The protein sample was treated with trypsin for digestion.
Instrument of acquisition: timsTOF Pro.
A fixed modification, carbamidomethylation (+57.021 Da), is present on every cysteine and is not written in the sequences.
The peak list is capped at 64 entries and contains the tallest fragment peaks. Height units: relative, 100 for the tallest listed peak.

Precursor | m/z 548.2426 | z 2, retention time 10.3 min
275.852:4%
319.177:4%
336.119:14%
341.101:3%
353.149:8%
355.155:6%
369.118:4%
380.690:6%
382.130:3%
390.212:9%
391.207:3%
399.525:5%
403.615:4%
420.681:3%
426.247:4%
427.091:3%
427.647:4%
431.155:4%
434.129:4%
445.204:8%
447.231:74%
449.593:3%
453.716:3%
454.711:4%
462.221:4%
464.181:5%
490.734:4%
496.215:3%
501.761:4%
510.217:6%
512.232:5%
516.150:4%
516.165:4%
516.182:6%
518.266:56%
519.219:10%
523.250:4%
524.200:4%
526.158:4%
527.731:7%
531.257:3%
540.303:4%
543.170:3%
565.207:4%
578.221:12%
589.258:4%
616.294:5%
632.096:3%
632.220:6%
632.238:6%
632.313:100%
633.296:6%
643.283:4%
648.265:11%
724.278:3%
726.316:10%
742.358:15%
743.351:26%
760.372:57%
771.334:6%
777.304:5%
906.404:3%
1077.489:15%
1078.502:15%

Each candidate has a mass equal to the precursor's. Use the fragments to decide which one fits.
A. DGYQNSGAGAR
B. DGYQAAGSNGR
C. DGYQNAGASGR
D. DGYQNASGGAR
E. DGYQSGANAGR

Option C. b and y ion matches: 9 for A, 7 for B, 13 for C, 10 for D and 7 for E.

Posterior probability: 99%
What each peak is:
  632.313 y7
  447.231 y5
  760.372 y8
  518.266 y6
  743.351 y8-NH3
  742.358 y8-H2O
  336.119 b3
  578.221 b5
  390.212 y4
  380.690 y8++
  632.238 b6-NH3
  464.181 b4
  777.304 b8
  319.177 y3
  490.734 y10++
  462.221 y9++
  453.716 y9-NH3++
  906.404 y9-NH3